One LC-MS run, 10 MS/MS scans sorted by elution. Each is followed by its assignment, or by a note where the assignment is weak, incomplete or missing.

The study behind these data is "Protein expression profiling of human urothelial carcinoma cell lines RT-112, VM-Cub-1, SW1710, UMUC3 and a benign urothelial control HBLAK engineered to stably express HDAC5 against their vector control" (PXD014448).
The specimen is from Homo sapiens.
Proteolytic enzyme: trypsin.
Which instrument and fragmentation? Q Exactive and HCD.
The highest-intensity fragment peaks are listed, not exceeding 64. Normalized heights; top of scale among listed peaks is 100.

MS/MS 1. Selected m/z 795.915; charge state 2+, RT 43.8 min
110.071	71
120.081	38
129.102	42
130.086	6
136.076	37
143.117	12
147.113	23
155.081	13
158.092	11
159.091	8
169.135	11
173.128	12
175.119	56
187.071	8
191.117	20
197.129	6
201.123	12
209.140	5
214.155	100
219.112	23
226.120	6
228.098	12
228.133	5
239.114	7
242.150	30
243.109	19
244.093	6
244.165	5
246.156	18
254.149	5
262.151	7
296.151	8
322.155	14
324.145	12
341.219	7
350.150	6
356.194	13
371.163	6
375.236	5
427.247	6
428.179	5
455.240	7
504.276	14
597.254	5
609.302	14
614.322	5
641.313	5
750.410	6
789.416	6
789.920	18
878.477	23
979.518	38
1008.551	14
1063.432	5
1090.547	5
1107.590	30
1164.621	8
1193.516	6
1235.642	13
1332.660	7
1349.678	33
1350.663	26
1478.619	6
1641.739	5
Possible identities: {"(+57.02)-AINQQTGAFVEISR": "65%", "none of these": "35%"}
Peak identities:
110.071	71	unknown
120.081	38	imm F
129.102	42	unknown
130.086	6	unknown
136.076	37	unknown
143.117	12	unknown
147.113	23	unknown
155.081	13	unknown
158.092	11	y1-NH3
159.091	8	unknown
169.135	11	unknown
173.128	12	int. IS-CO
175.119	56	y1
187.071	8	unknown
191.117	20	int. AF-CO
197.129	6	unknown
201.123	12	int. IS
209.140	5	unknown
214.155	100	a2
219.112	23	int. AF
226.120	6	unknown
228.098	12	unknown
228.133	5	int. IN
239.114	7	unknown
242.150	30	b2
243.109	19	int. NQ
244.093	6	unknown
244.165	5	unknown
246.156	18	unknown
254.149	5	unknown
262.151	7	y2
296.151	8	unknown
322.155	14	unknown
324.145	12	unknown
341.219	7	unknown
350.150	6	unknown
356.194	13	b3
371.163	6	unknown
375.236	5	y3
427.247	6	unknown
428.179	5	unknown
455.240	7	unknown
504.276	14	y4
597.254	5	unknown
609.302	14	unknown
614.322	5	unknown
641.313	5	unknown
750.410	6	y6
789.416	6	unknown
789.920	18	unknown
878.477	23	y8
979.518	38	y9
1008.551	14	unknown
1063.432	5	unknown
1090.547	5	y10-NH3
1107.590	30	y10
1164.621	8	unknown
1193.516	6	unknown
1235.642	13	y11
1332.660	7	y12-NH3
1349.678	33	y12
1350.663	26	unknown
1478.619	6	unknown
1641.739	5	unknown

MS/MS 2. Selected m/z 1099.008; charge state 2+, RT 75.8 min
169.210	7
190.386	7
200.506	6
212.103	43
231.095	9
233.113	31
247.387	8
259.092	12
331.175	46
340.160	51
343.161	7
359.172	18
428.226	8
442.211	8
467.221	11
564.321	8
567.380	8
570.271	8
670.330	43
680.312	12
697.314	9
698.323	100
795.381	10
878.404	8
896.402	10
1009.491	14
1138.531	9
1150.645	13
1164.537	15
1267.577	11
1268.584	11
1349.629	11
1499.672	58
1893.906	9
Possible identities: {"PGGFPGGGAPPSGGASSGPTIEEVD": "90%"}
Matched intensity: 74%
Bonds covered: 7 of 24
Protein's organism: Homo sapiens
Order not fixed by the main ion series: P1-G3, P5-G7, G8-A9, P11-A15, S16-E23, V24-D25
Peak identities:
169.210	7	unknown
190.386	7	unknown
200.506	6	unknown
212.103	43	b3
231.095	9	int. EE-CO
233.113	31	y2
247.387	8	unknown
259.092	12	int. EE
331.175	46	a4
340.160	51	int. PGGGA
343.161	7	int. SGPT
359.172	18	b4
428.226	8	unknown
442.211	8	unknown
467.221	11	int. PPSGGA
564.321	8	unknown
567.380	8	unknown
570.271	8	b7
670.330	43	a9
680.312	12	b9-H2O
697.314	9	unknown
698.323	100	b9
795.381	10	b10
878.404	8	unknown
896.402	10	unknown
1009.491	14	unknown
1138.531	9	unknown
1150.645	13	unknown
1164.537	15	b15
1267.577	11	unknown
1268.584	11	unknown
1349.629	11	unknown
1499.672	58	y16
1893.906	9	unknown

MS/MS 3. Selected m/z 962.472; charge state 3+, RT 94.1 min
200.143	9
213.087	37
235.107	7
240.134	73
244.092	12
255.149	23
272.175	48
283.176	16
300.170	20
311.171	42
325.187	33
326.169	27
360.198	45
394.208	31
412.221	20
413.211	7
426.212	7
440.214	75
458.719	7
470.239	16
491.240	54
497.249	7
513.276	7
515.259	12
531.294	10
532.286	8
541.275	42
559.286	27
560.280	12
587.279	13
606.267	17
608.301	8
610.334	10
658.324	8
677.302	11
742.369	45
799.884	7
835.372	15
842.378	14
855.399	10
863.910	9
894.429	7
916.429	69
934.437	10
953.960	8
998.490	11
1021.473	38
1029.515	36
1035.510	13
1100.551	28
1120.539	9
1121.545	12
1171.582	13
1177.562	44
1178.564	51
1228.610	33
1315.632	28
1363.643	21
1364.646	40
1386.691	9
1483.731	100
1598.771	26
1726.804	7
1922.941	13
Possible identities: {"WLPAAATFPVQDPASGAALGM(+57.02)VADC(+57.02)GVR": "35%", "none of these": "65%"}
Peak identities:
200.143	9	unknown
213.087	37	unknown
235.107	7	unknown
240.134	73	unknown
244.092	12	unknown
255.149	23	unknown
272.175	48	a2
283.176	16	unknown
300.170	20	b2
311.171	42	unknown
325.187	33	unknown
326.169	27	unknown
360.198	45	unknown
394.208	31	unknown
412.221	20	unknown
413.211	7	unknown
426.212	7	unknown
440.214	75	unknown
458.719	7	unknown
470.239	16	unknown
491.240	54	y4
497.249	7	unknown
513.276	7	unknown
515.259	12	unknown
531.294	10	unknown
532.286	8	unknown
541.275	42	unknown
559.286	27	unknown
560.280	12	unknown
587.279	13	unknown
606.267	17	y5
608.301	8	unknown
610.334	10	b6
658.324	8	unknown
677.302	11	y6
742.369	45	unknown
799.884	7	unknown
835.372	15	unknown
842.378	14	unknown
855.399	10	unknown
863.910	9	unknown
894.429	7	unknown
916.429	69	y18++
934.437	10	unknown
953.960	8	unknown
998.490	11	unknown
1021.473	38	unknown
1029.515	36	unknown
1035.510	13	unknown
1100.551	28	unknown
1120.539	9	unknown
1121.545	12	unknown
1171.582	13	unknown
1177.562	44	unknown
1178.564	51	unknown
1228.610	33	unknown
1315.632	28	y13-H2O
1363.643	21	unknown
1364.646	40	unknown
1386.691	9	unknown
1483.731	100	unknown
1598.771	26	unknown
1726.804	7	unknown
1922.941	13	unknown

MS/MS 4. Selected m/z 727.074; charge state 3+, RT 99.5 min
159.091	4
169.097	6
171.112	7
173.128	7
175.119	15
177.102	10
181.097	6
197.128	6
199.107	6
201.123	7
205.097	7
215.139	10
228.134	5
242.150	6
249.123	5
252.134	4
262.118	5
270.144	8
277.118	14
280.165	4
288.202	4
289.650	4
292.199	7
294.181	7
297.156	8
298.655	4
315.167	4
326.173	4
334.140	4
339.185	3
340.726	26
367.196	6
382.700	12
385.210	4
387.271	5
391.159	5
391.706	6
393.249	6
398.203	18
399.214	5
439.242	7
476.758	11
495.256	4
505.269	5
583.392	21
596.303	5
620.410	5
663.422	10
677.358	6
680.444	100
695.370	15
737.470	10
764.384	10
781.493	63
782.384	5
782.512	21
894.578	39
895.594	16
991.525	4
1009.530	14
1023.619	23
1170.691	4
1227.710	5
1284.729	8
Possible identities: {"TISYIADIGN(+0.98)IVVLM(+15.99)ARRR with an M+1 precursor": "35%", "HLHIHTPLLDSERKDVLR": "5%", "none of these": "60%"}
Peak identities for the first candidate:
159.091	4	unknown
169.097	6	unknown
171.112	7	unknown
173.128	7	unknown
175.119	15	y1
177.102	10	unknown
181.097	6	unknown
197.128	6	b2-H2O
199.107	6	unknown
201.123	7	unknown
205.097	7	unknown
215.139	10	b2
228.134	5	unknown
242.150	6	unknown
249.123	5	unknown
252.134	4	unknown
262.118	5	unknown
270.144	8	unknown
277.118	14	unknown
280.165	4	unknown
288.202	4	unknown
289.650	4	unknown
292.199	7	unknown
294.181	7	unknown
297.156	8	unknown
298.655	4	unknown
315.167	4	unknown
326.173	4	unknown
334.140	4	unknown
339.185	3	unknown
340.726	26	unknown
367.196	6	unknown
382.700	12	unknown
385.210	4	unknown
387.271	5	unknown
391.159	5	unknown
391.706	6	unknown
393.249	6	unknown
398.203	18	unknown
399.214	5	unknown
439.242	7	unknown
476.758	11	unknown
495.256	4	unknown
505.269	5	unknown
583.392	21	unknown
596.303	5	unknown
620.410	5	unknown
663.422	10	unknown
677.358	6	unknown
680.444	100	unknown
695.370	15	unknown
737.470	10	unknown
764.384	10	b7
781.493	63	unknown
782.384	5	unknown
782.512	21	unknown
894.578	39	unknown
895.594	16	unknown
991.525	4	unknown
1009.530	14	unknown
1023.619	23	unknown
1170.691	4	unknown
1227.710	5	y10-NH3
1284.729	8	y11-NH3

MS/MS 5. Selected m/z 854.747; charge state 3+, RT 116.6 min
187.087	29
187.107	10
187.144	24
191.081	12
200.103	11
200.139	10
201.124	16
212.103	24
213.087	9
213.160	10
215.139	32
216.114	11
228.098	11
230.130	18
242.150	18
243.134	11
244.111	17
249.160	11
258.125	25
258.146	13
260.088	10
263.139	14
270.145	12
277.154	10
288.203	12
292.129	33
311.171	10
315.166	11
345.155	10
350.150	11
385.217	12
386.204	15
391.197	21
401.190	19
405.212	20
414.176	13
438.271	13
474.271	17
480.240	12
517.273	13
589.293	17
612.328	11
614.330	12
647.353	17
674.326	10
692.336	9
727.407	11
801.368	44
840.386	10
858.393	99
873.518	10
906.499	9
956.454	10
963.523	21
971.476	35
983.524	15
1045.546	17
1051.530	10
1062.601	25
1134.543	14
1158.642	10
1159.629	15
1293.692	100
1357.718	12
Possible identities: {"GWTSFIYTISGDVYIGPDDAQQK with an M+1 precursor": "90%"}
Matched intensity: 34%
Bonds covered: 10 of 22
Protein's organism: Homo sapiens
Order not fixed by the main ion series: G1-W2, S4-I6, Y7-T8, I9-V13, P17-D18, A20-K23
Peak identities:
187.087	29	unknown
187.107	10	unknown
187.144	24	unknown
191.081	12	unknown
200.103	11	unknown
200.139	10	unknown
201.124	16	unknown
212.103	24	unknown
213.087	9	unknown
213.160	10	unknown
215.139	32	unknown
216.114	11	a2
228.098	11	unknown
230.130	18	unknown
242.150	18	unknown
243.134	11	unknown
244.111	17	b2
249.160	11	unknown
258.125	25	unknown
258.146	13	y2-NH3
260.088	10	int. SGD
263.139	14	unknown
270.145	12	unknown
277.154	10	unknown
288.203	12	unknown
292.129	33	unknown
311.171	10	unknown
315.166	11	unknown
345.155	10	b3
350.150	11	unknown
385.217	12	y3-H2O
386.204	15	y3-NH3
391.197	21	unknown
401.190	19	y7++
405.212	20	unknown
414.176	13	b4-H2O
438.271	13	unknown
474.271	17	y4
480.240	12	unknown
517.273	13	unknown
589.293	17	y5
612.328	11	unknown
614.330	12	unknown
647.353	17	unknown
674.326	10	b6-H2O
692.336	9	b6
727.407	11	unknown
801.368	44	y7
840.386	10	y8-H2O
858.393	99	y8
873.518	10	unknown
906.499	9	unknown
956.454	10	b8
963.523	21	unknown
971.476	35	y9
983.524	15	unknown
1045.546	17	unknown
1051.530	10	b9-H2O
1062.601	25	unknown
1134.543	14	y10
1158.642	10	unknown
1159.629	15	unknown
1293.692	100	unknown
1357.718	12	unknown

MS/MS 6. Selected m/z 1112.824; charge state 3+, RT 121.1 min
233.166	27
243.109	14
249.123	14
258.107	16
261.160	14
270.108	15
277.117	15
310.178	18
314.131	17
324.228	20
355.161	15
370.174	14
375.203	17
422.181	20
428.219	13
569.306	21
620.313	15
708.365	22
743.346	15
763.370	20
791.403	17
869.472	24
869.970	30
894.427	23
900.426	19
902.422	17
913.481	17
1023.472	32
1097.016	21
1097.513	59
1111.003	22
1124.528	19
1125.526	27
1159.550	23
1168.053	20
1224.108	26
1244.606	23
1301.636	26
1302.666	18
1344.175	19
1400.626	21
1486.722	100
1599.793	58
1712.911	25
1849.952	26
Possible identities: {"FINC(+57.02)EFAYNDNWFITFETEADAQQAYK with an M+1 precursor": "55%", "FINC(+57.02)EFAYNDN(+0.98)WFITFETEADAQQAYK": "15%", "FINC(+57.02)EFAYN(+0.98)DNWFITFETEADAQQAYK": "15%"}
Deamidation and a 13C precursor both add about 1 Da.
Protein's organism: Homo sapiens
Peak identities for the first candidate:
233.166	27	a2
243.109	14	unknown
249.123	14	unknown
258.107	16	unknown
261.160	14	b2
270.108	15	unknown
277.117	15	unknown
310.178	18	y2
314.131	17	unknown
324.228	20	unknown
355.161	15	unknown
370.174	14	unknown
375.203	17	b3
422.181	20	unknown
428.219	13	unknown
569.306	21	unknown
620.313	15	y5-NH3
708.365	22	y6
743.346	15	unknown
763.370	20	unknown
791.403	17	unknown
869.472	24	unknown
869.970	30	unknown
894.427	23	y8
900.426	19	unknown
902.422	17	unknown
913.481	17	unknown
1023.472	32	y9
1097.016	21	unknown
1097.513	59	unknown
1111.003	22	unknown
1124.528	19	y10
1125.526	27	y10 13C
1159.550	23	unknown
1168.053	20	unknown
1224.108	26	unknown
1244.606	23	unknown
1301.636	26	unknown
1302.666	18	unknown
1344.175	19	unknown
1400.626	21	y12
1486.722	100	unknown
1599.793	58	unknown
1712.911	25	unknown
1849.952	26	unknown

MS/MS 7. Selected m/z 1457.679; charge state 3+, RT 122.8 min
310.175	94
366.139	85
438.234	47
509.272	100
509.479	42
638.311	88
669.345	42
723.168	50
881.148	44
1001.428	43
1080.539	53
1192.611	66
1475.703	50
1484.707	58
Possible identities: {"VSLSATDC(+57.02)YIVHEIYNGENAQDQFEYELEQALEAQYK with an M+3 precursor": "45%", "VSLSATDC(+57.02)YIVHEIYN(+0.98)GENAQDQFEYELEQALEAQYK with an M+2 precursor": "10%", "none of these": "45%"}
Deamidation and a 13C precursor both add about 1 Da.
Peak identities for the first candidate:
310.175	94	y2
366.139	85	unknown
438.234	47	y3
509.272	100	y4
509.479	42	unknown
638.311	88	y5
669.345	42	unknown
723.168	50	unknown
881.148	44	unknown
1001.428	43	unknown
1080.539	53	unknown
1192.611	66	y10
1475.703	50	b13
1484.707	58	y12

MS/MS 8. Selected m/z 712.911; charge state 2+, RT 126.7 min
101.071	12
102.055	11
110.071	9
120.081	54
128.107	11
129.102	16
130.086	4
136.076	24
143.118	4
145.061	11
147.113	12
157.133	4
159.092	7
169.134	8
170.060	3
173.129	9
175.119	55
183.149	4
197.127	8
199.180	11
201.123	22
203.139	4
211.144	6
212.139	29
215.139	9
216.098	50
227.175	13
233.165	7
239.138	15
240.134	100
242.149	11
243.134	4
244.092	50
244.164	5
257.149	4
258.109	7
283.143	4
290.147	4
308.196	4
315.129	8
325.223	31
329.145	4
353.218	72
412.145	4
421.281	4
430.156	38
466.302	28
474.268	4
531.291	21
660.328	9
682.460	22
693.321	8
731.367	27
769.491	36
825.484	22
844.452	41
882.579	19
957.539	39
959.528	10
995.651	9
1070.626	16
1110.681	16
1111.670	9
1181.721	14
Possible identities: {"(+57.02)-DAADLLSPLALLR": "65%", "none of these": "35%"}
Peak identities:
101.071	12	unknown
102.055	11	unknown
110.071	9	unknown
120.081	54	unknown
128.107	11	unknown
129.102	16	unknown
130.086	4	unknown
136.076	24	unknown
143.118	4	unknown
145.061	11	a1
147.113	12	unknown
157.133	4	unknown
159.092	7	unknown
169.134	8	unknown
170.060	3	unknown
173.129	9	unknown
175.119	55	y1
183.149	4	unknown
197.127	8	unknown
199.180	11	unknown
201.123	22	unknown
203.139	4	unknown
211.144	6	unknown
212.139	29	unknown
215.139	9	unknown
216.098	50	a2
227.175	13	unknown
233.165	7	unknown
239.138	15	unknown
240.134	100	unknown
242.149	11	unknown
243.134	4	unknown
244.092	50	b2
244.164	5	unknown
257.149	4	unknown
258.109	7	int. AAD
283.143	4	unknown
290.147	4	unknown
308.196	4	unknown
315.129	8	b3
325.223	31	unknown
329.145	4	unknown
353.218	72	unknown
412.145	4	b4-H2O
421.281	4	unknown
430.156	38	b4
466.302	28	unknown
474.268	4	unknown
531.291	21	unknown
660.328	9	unknown
682.460	22	y6
693.321	8	unknown
731.367	27	unknown
769.491	36	y7
825.484	22	unknown
844.452	41	unknown
882.579	19	y8
957.539	39	unknown
959.528	10	unknown
995.651	9	y9
1070.626	16	unknown
1110.681	16	y10
1111.670	9	unknown
1181.721	14	y11

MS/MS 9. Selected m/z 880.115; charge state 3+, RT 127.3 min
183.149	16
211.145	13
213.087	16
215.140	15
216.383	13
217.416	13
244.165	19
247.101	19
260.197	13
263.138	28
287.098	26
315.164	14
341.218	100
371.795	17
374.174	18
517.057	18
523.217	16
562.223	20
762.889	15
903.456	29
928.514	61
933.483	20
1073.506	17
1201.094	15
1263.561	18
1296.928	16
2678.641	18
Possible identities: {"ELPRHPPTFDNLYEYFISRSR with an M+1 precursor": "30%", "AVSHSLNNC(+57.02)VNC(+57.02)LPGQKDVDVALK": "15%", "none of these": "55%"}
The fragments do not clearly separate these candidates.
Peak identities for the first candidate:
183.149	16	unknown
211.145	13	unknown
213.087	16	unknown
215.140	15	a2
216.383	13	unknown
217.416	13	unknown
244.165	19	unknown
247.101	19	unknown
260.197	13	unknown
263.138	28	unknown
287.098	26	unknown
315.164	14	unknown
341.218	100	unknown
371.795	17	unknown
374.174	18	unknown
517.057	18	unknown
523.217	16	unknown
562.223	20	unknown
762.889	15	unknown
903.456	29	unknown
928.514	61	b8
933.483	20	unknown
1073.506	17	unknown
1201.094	15	unknown
1263.561	18	unknown
1296.928	16	unknown
2678.641	18	unknown

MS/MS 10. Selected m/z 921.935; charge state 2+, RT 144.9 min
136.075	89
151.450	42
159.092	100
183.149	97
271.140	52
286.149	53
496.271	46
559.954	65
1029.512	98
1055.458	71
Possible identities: {"LKGSERETQTMGMMSR with an M+1 precursor": "35%", "none of these": "65%"}
Peak identities:
136.075	89	unknown
151.450	42	unknown
159.092	100	unknown
183.149	97	unknown
271.140	52	unknown
286.149	53	unknown
496.271	46	unknown
559.954	65	unknown
1029.512	98	b9
1055.458	71	unknown